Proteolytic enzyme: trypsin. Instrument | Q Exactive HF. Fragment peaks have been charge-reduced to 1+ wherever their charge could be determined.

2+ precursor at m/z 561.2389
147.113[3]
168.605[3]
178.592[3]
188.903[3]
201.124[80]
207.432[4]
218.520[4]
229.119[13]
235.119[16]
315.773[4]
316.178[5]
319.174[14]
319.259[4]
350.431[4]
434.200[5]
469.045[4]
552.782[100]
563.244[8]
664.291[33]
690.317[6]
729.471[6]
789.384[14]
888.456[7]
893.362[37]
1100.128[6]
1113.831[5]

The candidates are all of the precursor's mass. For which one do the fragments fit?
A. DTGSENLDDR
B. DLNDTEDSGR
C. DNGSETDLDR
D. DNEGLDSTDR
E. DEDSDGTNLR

Which one? B, DLNDTEDSGR.

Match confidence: 0.99
Annotated peaks:
201.124,a2
229.119,b2
319.174,y3
434.200,y4
563.244,y5
664.291,y6
893.362,y8